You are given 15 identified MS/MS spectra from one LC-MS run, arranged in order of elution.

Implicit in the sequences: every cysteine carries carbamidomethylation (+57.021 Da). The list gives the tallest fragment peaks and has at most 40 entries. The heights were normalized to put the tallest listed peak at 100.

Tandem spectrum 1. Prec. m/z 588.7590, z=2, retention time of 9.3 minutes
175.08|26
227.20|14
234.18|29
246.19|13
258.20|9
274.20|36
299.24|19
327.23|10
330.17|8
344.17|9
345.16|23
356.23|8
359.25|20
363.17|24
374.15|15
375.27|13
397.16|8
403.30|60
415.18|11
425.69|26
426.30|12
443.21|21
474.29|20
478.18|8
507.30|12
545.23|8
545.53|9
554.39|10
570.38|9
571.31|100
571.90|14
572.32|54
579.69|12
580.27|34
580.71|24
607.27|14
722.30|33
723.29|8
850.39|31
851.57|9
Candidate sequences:
- YYKDEESSR: very strong, 99%
Molecular formula: C50H73N13O20
Bond coverage: 6 of 8
Protein: Calmodulin (AB1Y20_001329, A0AB34KD48)
Position in protein: 1753-1761
Organism: Prymnesium parvum
Measured neutral mass: 1175.503 Da
Marked peaks: 175.08 [y1]; 478.18 [y4]; 607.27 [y5]; 722.30 [y6]; 850.39 [y7]; 425.69 [y7^2]; 507.30 [y8^2]; 327.23 [b2]; 570.38 [b4]; 299.24 [a2]; 579.69 [parent-H2O^2]; 723.29 [y6 iso1]; 851.57 [y7 iso1]

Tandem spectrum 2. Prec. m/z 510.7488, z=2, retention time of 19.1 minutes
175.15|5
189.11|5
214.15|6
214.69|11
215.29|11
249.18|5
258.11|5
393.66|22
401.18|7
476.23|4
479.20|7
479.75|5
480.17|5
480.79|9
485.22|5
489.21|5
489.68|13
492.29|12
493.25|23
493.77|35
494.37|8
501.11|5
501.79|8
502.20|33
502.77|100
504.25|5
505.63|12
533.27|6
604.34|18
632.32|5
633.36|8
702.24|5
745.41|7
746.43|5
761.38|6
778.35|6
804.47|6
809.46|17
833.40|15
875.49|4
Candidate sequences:
- STSLEEAQR: very strong, 99%
Molecular formula: C40H69N13O18
Bond coverage: 4 of 8
Protein: Major facilitator superfamily (MFS) profile domain-containing protein (AB1Y20_009037, A0AB34K3P3)
Position in protein: 343-351
Organism: Prymnesium parvum
Measured neutral mass: 1019.483 Da
Marked peaks: 175.15 [y1]; 632.32 [y5]; 745.41 [y6]; 189.11 [b2]; 485.22 [y4-H2O]; 258.11 [b3-H2O]; 502.20 [parent-H2O^2]

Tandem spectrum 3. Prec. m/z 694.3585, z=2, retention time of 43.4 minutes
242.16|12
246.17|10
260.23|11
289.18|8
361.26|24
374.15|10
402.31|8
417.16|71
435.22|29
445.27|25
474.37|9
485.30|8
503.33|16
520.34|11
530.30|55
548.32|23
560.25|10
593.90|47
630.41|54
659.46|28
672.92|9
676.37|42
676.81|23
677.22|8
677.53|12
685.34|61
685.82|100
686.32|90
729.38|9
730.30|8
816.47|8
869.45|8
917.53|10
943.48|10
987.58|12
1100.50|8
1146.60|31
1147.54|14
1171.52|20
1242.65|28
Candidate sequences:
- LQTQEETLAQAR: very strong, 99%
Molecular formula: C57H98N18O22
Bond coverage: 6 of 11
Protein: At4g15545-like C-terminal domain-containing protein (AB1Y20_017622, A0AB34JNP7)
Position in protein: 257-268
Organism: Prymnesium parvum
Measured neutral mass: 1386.702 Da
Marked peaks: 246.17 [y2]; 374.15 [y3]; 445.27 [y4]; 659.46 [y6]; 917.53 [y8]; 1146.60 [y10]; 242.16 [b2]; 729.38 [b6]; 943.48 [b8]; 685.34 [parent-H2O^2]; 686.32 [parent-NH3^2]; 1147.54 [y10 iso1]

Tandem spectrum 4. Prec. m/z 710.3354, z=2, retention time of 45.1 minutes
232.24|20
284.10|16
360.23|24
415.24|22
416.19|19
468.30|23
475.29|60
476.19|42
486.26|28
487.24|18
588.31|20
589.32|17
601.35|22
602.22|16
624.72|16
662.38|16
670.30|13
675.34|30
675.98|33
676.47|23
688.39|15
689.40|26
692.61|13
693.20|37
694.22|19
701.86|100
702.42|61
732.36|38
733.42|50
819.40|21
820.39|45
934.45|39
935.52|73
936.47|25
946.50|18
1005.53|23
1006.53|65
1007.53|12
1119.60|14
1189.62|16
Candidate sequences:
- ATELADSGSLDQGR: very strong, 99%
Molecular formula: C56H94N18O25
Bond coverage: 9 of 13
Protein: VWFA domain-containing protein (AB1Y20_001358, A0AB34KBT6)
Position in protein: 378-391
Organism: Prymnesium parvum
Measured neutral mass: 1418.656 Da
Marked peaks: 232.24 [y2]; 360.23 [y3]; 475.29 [y4]; 588.31 [y5]; 675.34 [y6]; 732.36 [y7]; 819.40 [y8]; 934.45 [y9]; 1005.53 [y10]; 415.24 [b4]; 486.26 [b5]; 601.35 [b6]; 688.39 [b7]; 284.10 [b3-H2O]; 468.30 [b5-H2O]; 670.30 [b7-H2O]

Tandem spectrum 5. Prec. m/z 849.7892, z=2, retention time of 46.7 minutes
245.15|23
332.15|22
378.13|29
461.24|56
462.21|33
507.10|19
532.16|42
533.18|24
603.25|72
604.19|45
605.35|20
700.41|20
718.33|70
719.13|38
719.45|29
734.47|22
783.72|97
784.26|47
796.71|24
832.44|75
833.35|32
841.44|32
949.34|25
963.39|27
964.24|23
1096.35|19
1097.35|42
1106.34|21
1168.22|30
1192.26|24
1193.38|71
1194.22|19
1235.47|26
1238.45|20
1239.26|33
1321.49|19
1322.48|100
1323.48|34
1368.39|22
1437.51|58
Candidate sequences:
- M[Oxidation]ALEAADDDDEEDED: very strong, 99%
Molecular formula: C64H95N15O37S
Bond coverage: 7 of 14
Protein: Large ribosomal subunit protein uL18 C-terminal eukaryotes domain-containing protein (AB1Y20_023237, A0AB34JFM4)
Position in protein: 288-302
Organism: Prymnesium parvum
Measured neutral mass: 1697.564 Da
Marked peaks: 378.13 [y3]; 507.10 [y4]; 1096.35 [y9]; 1238.45 [y11]; 332.15 [b3]; 461.24 [b4]; 532.16 [b5]; 603.25 [b6]; 718.33 [b7]; 1321.49 [b12]; 700.41 [b7-H2O]

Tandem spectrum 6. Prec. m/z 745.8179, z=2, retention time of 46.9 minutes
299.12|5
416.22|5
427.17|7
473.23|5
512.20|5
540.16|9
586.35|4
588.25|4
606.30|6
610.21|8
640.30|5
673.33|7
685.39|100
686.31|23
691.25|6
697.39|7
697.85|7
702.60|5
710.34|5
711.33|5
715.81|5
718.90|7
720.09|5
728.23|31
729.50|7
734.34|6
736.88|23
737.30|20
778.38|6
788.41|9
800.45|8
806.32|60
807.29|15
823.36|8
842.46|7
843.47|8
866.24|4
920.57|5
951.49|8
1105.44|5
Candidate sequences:
- TCGDGSLDPPGCVR: strong, 90%
Molecular formula: C58H95N19O23S2
Bond coverage: 3 of 13
Protein: Cation/H+ exchanger transmembrane domain-containing protein (AB1Y20_015175, A0AB34K0L9)
Position in protein: 235-248
Organism: Prymnesium parvum
Measured neutral mass: 1489.621 Da
Marked peaks: 588.25 [y5]; 685.39 [y6]; 800.45 [y7]; 691.25 [b7]; 806.32 [b8]; 673.33 [b7-H2O]; 788.41 [b8-H2O]; 778.38 [a8]; 736.88 [parent-H2O^2]; 686.31 [y6 iso1]; 807.29 [b8 iso1]

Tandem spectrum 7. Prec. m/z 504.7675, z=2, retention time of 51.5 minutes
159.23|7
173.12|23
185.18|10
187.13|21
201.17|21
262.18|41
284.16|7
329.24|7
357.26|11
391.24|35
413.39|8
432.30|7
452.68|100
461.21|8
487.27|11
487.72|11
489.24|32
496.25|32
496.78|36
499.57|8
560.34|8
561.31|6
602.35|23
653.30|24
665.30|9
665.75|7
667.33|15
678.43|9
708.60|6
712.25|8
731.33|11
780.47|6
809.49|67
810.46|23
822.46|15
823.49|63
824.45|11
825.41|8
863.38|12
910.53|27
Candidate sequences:
- VSDFQTALK: strong, 90%
Molecular formula: C45H73N11O15
Bond coverage: 3 of 8
Protein: Heterokaryon incompatibility domain-containing protein (AB1Y20_018942, A0AB34JPV5)
Position in protein: 302-310
Organism: Prymnesium parvum
Measured neutral mass: 1007.520 Da
Marked peaks: 432.30 [y4]; 822.46 [y7]; 187.13 [b2]; 678.43 [b6]; 284.16 [b3-H2O]; 731.33 [b7-H2O]; 159.23 [a2]; 496.25 [parent-H2O^2]

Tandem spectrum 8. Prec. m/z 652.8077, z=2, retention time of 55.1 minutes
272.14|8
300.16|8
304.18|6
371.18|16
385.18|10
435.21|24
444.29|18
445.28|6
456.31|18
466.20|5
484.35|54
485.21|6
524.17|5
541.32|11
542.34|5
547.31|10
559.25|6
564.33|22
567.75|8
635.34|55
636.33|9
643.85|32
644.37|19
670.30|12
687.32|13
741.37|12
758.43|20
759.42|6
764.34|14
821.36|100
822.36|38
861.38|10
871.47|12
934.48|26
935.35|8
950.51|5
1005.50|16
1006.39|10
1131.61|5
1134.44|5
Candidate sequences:
- VAEALGEAEMER: very strong, 99%
Molecular formula: C53H89N15O21S
Bond coverage: 9 of 11
Protein: Vacuolar protein sorting-associated protein 51 homolog (AB1Y20_016663, A0AB34IBC8)
Position in protein: 398-409
Organism: Prymnesium parvum
Measured neutral mass: 1303.601 Da
Marked peaks: 304.18 [y2]; 435.21 [y3]; 564.33 [y4]; 635.34 [y5]; 764.34 [y6]; 821.36 [y7]; 934.48 [y8]; 1005.50 [y9]; 1134.44 [y10]; 567.75 [y10^2]; 300.16 [b3]; 371.18 [b4]; 484.35 [b5]; 541.32 [b6]; 670.30 [b7]; 741.37 [b8]; 547.31 [y4-NH3]; 466.20 [b5-H2O]; 272.14 [a3]; 456.31 [a5]; 643.85 [parent-H2O^2]; 485.21 [b5 iso1]; 542.34 [b6 iso1]; 636.33 [y5 iso1]; 822.36 [y7 iso1]; 935.35 [y8 iso1]; 1006.39 [y9 iso1]

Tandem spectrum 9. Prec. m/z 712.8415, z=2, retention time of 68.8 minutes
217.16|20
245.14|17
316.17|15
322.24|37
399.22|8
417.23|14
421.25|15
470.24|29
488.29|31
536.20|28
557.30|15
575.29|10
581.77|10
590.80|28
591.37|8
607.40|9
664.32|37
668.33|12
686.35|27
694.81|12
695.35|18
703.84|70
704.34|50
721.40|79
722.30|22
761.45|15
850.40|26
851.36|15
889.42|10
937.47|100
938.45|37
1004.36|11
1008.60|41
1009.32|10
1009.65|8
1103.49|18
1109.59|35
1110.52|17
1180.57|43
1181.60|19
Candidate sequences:
- MIATASEGGADVFR: very strong, 99%
Molecular formula: C60H97N17O21S
Bond coverage: 11 of 13
Protein: aspartate--tRNA ligase (AB1Y20_013434, A0AB34II90)
Position in protein: 347-360
Organism: Prymnesium parvum
Measured neutral mass: 1423.668 Da
Marked peaks: 322.24 [y2]; 421.25 [y3]; 536.20 [y4]; 607.40 [y5]; 664.32 [y6]; 721.40 [y7]; 850.40 [y8]; 937.47 [y9]; 1008.60 [y10]; 1109.59 [y11]; 1180.57 [y12]; 590.80 [y12^2]; 245.14 [b2]; 316.17 [b3]; 417.23 [b4]; 488.29 [b5]; 575.29 [b6]; 761.45 [b8]; 889.42 [b10]; 1004.36 [b11]; 1103.49 [b12]; 581.77 [y12-H2O^2]; 399.22 [b4-H2O]; 470.24 [b5-H2O]; 557.30 [b6-H2O]; 686.35 [b7-H2O]; 217.16 [a2]; 703.84 [parent-H2O^2]; 722.30 [y7 iso1]; 851.36 [y8 iso1]; 938.45 [y9 iso1]; 1110.52 [y11 iso1]; 1181.60 [y12 iso1]

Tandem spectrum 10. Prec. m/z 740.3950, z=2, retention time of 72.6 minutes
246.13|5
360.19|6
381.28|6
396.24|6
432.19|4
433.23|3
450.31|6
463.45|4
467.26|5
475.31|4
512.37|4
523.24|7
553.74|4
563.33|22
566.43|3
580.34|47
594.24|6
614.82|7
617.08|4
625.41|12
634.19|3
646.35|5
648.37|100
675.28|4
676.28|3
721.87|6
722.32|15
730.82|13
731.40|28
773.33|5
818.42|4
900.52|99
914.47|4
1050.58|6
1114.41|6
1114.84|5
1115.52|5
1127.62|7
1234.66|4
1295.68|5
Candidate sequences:
- ALPANIPQSINDAR: very strong, 99%
Molecular formula: C63H106N20O21
Bond coverage: 7 of 13
Protein: Ubiquinone biosynthesis protein (AB1Y20_015443, A0AB34K079)
Position in protein: 161-174
Organism: Prymnesium parvum
Measured neutral mass: 1478.775 Da
Marked peaks: 246.13 [y2]; 475.31 [y4]; 675.28 [y6]; 900.52 [y8]; 1127.62 [y10]; 1295.68 [y12]; 648.37 [y12^2]; 467.26 [b5]; 580.34 [b6]; 1234.66 [b12]; 450.31 [b5-NH3]; 563.33 [b6-NH3]; 731.40 [parent-H2O^2]

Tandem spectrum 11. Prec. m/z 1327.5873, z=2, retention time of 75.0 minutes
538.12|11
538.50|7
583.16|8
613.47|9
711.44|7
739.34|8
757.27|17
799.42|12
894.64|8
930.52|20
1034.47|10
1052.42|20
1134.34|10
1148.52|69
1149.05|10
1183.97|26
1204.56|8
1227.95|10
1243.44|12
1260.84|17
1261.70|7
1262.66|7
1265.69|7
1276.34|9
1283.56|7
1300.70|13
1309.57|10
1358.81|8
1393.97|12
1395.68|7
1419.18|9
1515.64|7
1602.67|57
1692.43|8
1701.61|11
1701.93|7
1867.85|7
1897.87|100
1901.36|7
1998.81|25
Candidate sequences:
- SEAAPEATPVVSSQGNAQMCTFESR: very strong, 99%
Molecular formula: C108H172N32O42S2
Bond coverage: 12 of 24
Protein: CHCH domain-containing protein (AB1Y20_008365, A0AB34IUC2)
Position in protein: 81-105
Organism: Prymnesium parvum
Measured neutral mass: 2653.160 Da
Marked peaks: 538.12 [y4]; 799.42 [y6]; 930.52 [y7]; 1243.44 [y10]; 1300.70 [y11]; 1515.64 [y13]; 1602.67 [y14]; 1701.61 [y15]; 1897.87 [y17]; 1998.81 [y18]; 1148.52 [y21^2]; 1183.97 [y22^2]; 757.27 [b8]; 1052.42 [b11]; 1283.56 [y11-NH3]; 739.34 [b8-H2O]; 1034.47 [b11-H2O]

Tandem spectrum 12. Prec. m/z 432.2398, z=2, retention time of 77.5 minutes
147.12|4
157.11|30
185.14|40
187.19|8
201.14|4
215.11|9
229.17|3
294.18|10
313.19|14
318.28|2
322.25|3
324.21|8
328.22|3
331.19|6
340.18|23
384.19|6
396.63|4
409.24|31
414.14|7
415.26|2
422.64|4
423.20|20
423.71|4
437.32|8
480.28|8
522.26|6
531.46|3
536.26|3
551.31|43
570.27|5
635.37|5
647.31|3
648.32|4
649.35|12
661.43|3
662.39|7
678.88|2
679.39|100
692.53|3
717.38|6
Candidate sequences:
- ALQAWFK: very strong, 99%
Molecular formula: C43H62N10O9
Bond coverage: 5 of 6
Protein: Histidine kinase/HSP90-like ATPase domain-containing protein (AB1Y20_009262, A0AB34K0Z7)
Position in protein: 549-555
Organism: Prymnesium parvum
Measured neutral mass: 862.465 Da
Marked peaks: 147.12 [y1]; 294.18 [y2]; 480.28 [y3]; 551.31 [y4]; 679.39 [y5]; 340.18 [y5^2]; 185.14 [b2]; 313.19 [b3]; 384.19 [b4]; 570.27 [b5]; 717.38 [b6]; 662.39 [y5-NH3]; 157.11 [a2]; 423.20 [parent-H2O^2]

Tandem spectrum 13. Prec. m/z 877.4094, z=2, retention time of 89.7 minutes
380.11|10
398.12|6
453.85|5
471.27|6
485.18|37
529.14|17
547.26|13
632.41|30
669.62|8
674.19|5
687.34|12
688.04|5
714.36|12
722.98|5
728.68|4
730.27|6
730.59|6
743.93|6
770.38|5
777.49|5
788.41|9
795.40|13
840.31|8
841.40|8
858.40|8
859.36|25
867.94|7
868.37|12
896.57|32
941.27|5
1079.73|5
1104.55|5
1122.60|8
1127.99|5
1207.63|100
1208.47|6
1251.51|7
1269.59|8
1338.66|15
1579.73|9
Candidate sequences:
- EGTQMPDVTYFPNVR: very strong, 99%
Molecular formula: C77H116N20O25S
Bond coverage: 7 of 14
Protein: Acetoacetate--CoA ligase (AB1Y20_007478, A0AB34IV47)
Position in protein: 112-126
Organism: Prymnesium parvum
Measured neutral mass: 1752.804 Da
Marked peaks: 485.18 [y4]; 632.41 [y5]; 795.40 [y6]; 896.57 [y7]; 1207.63 [y10]; 1338.66 [y11]; 547.26 [b5]; 858.40 [b8]; 1122.60 [b10]; 1269.59 [b11]; 1579.73 [b14]; 777.49 [y6-H2O]; 398.12 [b4-H2O]; 529.14 [b5-H2O]; 840.31 [b8-H2O]; 1104.55 [b10-H2O]; 1251.51 [b11-H2O]; 868.37 [parent-H2O^2]; 1208.47 [y10 iso1]

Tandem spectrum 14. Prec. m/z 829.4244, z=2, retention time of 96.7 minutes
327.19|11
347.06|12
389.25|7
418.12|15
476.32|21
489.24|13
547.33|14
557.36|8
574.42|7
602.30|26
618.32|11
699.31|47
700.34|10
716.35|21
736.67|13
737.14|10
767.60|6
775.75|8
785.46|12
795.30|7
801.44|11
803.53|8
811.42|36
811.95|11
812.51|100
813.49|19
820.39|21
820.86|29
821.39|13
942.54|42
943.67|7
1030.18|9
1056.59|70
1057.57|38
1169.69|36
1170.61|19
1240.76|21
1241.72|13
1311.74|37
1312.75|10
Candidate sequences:
- WCAALNLPNAASLTR: very strong, 99%
Molecular formula: C72H116N22O21S
Bond coverage: 10 of 14
Protein: Uncharacterized protein (AB1Y20_002822, A0AB34JBV4)
Position in protein: 186-200
Organism: Prymnesium parvum
Measured neutral mass: 1656.834 Da
Marked peaks: 389.25 [y3]; 476.32 [y4]; 547.33 [y5]; 618.32 [y6]; 942.54 [y9]; 1056.59 [y10]; 1169.69 [y11]; 1240.76 [y12]; 1311.74 [y13]; 736.67 [y14^2]; 347.06 [b2]; 418.12 [b3]; 489.24 [b4]; 602.30 [b5]; 716.35 [b6]; 699.31 [b6-NH3]; 811.42 [b7-H2O]; 574.42 [a5]; 801.44 [a7]; 820.39 [parent-H2O^2]; 700.34 [b6-NH3 iso1]; 943.67 [y9 iso1]; 1057.57 [y10 iso1]; 1170.61 [y11 iso1]; 1241.72 [y12 iso1]; 1312.75 [y13 iso1]

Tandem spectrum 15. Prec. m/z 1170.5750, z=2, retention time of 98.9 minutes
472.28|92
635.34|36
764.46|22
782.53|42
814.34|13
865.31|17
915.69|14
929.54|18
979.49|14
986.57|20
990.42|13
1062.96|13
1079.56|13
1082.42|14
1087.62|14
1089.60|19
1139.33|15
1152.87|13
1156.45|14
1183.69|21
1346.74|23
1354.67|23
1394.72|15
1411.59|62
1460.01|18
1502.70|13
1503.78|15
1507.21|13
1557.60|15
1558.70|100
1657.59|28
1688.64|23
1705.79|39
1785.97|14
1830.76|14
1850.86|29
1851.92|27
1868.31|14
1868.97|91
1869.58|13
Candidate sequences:
- VVADAVQVFGGNGFNTEYPVEK: very strong, 99%
Molecular formula: C106H158N26O34
Bond coverage: 10 of 21
Protein: Medium-chain specific acyl-CoA dehydrogenase, mitochondrial (AB1Y20_004922, A0AB34J0A0)
Position in protein: 370-391
Organism: Prymnesium parvum
Measured neutral mass: 2339.135 Da
Marked peaks: 472.28 [y4]; 635.34 [y5]; 865.31 [y7]; 979.49 [y8]; 1183.69 [y10]; 1354.67 [y12]; 1411.59 [y13]; 1558.70 [y14]; 1657.59 [y15]; 1785.97 [y16]; 782.53 [b8]; 929.54 [b9]; 986.57 [b10]; 1705.79 [b17]; 1868.97 [b18]; 1394.72 [y13-NH3]; 1850.86 [b18-H2O]; 764.46 [y6 or b8-H2O]

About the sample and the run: Organism of origin: Prymnesium parvum. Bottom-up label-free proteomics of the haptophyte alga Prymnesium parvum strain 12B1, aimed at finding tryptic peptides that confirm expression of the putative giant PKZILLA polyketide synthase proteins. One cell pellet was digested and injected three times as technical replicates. Sample conditions: strain: 12B1; material: lyophilized cell pellet; extract: tryptic peptides (urea/SDS lysate). Cleaved with trypsin. The fragmentation method was CID, and the measurements were made on Orbitrap Fusion. Fragments were measured at unit resolution, so match them within 0.5 m/z.